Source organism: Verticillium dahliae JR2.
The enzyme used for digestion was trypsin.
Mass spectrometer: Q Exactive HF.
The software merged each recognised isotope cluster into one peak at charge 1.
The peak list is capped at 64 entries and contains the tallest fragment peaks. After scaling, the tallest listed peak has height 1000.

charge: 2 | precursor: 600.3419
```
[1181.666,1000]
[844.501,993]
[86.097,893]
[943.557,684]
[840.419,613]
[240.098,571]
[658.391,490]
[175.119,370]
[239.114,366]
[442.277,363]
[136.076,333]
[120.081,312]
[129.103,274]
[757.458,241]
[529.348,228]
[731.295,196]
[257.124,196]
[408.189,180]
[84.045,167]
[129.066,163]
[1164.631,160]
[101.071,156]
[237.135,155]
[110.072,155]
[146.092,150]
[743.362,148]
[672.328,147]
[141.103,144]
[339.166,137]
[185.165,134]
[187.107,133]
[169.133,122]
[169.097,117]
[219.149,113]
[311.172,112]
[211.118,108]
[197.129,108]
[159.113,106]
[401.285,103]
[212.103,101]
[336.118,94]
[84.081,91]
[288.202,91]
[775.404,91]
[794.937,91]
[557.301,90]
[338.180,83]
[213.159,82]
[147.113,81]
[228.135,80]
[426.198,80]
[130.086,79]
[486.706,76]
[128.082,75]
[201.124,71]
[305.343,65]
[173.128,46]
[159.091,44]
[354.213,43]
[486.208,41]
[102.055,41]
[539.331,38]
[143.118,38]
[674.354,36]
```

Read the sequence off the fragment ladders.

The precursor, m/z 600.3419 with charge state 2+, has neutral mass 1198.669 Da.

y ladder as read from the C-terminus, with water plus a proton (19.018) as the base:
y1 175.119: +156.101 = R
y2 288.202: +113.083 = L/I
y3 401.285: +113.083 = L/I
y4 529.348: +128.063 = Q
y5 658.391: +129.043 = E
y6 757.458: +99.067 = V
y7 844.501: +87.043 = S
y8 943.557: +99.056 = V
Mass difference, last y ion to MH+: 256.12 = maybe Q + Q

These steps get as far as [256.12]VSVEQLLR, leaving the gaps open. L stands for leucine or isoleucine, which have the same mass.

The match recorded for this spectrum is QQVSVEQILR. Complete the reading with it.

QQ accounts for the 256.12 gap (calc. 256.117).
The peptide's calculated mass is 1198.667 Da.

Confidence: confident
Identified fragments: 175.12 is y1, 288.20 is y2, 401.29 is y3, 529.35 is y4, 658.39 is y5, 757.46 is y6, 844.50 is y7, 943.56 is y8, 257.12 is b2, 239.11 is b2-H2O, 240.10 is b2-NH3, 338.18 is b3-H2O, 339.17 is b3-NH3, 426.20 is b4-NH3, 101.07 is a1, 159.11 is internal-VS-CO, 169.10 is internal-VS-H2O, 187.11 is internal-VS, 228.14 is internal-QV, 84.05 is E-H2O immonium, 86.10 is L/I immonium, 102.06 is E immonium